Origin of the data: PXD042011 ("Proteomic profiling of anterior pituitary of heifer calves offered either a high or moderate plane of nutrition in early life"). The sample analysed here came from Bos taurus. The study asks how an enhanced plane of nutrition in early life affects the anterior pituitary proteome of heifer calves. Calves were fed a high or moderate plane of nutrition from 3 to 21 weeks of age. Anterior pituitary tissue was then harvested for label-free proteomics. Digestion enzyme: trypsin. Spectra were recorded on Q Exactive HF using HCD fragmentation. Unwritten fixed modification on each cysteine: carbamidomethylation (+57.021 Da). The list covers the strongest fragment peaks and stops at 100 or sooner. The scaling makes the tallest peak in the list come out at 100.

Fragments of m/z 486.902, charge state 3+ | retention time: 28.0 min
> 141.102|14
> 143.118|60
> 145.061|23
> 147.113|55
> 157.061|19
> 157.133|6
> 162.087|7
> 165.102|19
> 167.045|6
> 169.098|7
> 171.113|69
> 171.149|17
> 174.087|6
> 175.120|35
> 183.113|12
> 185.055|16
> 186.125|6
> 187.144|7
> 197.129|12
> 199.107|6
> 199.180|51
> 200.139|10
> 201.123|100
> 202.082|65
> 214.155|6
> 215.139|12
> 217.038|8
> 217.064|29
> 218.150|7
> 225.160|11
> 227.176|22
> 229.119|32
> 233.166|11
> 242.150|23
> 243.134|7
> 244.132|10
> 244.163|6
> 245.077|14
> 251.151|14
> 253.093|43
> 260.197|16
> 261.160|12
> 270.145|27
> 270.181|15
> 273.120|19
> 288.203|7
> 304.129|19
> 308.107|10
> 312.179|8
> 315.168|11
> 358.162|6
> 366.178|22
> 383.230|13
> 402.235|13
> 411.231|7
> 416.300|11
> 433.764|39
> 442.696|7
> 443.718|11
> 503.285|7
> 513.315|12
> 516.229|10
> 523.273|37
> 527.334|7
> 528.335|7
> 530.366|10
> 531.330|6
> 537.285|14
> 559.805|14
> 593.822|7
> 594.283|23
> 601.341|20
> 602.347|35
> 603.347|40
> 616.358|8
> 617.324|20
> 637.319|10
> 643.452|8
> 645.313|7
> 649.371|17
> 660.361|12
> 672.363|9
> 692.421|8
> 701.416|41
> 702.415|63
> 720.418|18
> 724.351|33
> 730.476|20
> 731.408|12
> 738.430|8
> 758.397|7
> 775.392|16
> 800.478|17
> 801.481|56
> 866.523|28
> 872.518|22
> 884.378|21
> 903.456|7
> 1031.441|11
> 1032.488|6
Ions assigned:
174.087 a2
175.120 y1
185.055 b2-NH3
202.082 b2
312.179 y2
315.168 b3
411.231 b4-NH3
442.696 y7^2+
516.229 y8^2+
523.273 y4
637.319 y5
724.351 y6
884.378 y7
1031.441 y8
Possible identities: {"SNIIFCSNPNHR": 0.90}
Elemental formula: C61H95N21O19S
Matched intensity: 15%
Backbone bonds with an ion: 9 of 11
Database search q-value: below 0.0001
Measured neutral mass: 1457.684 Da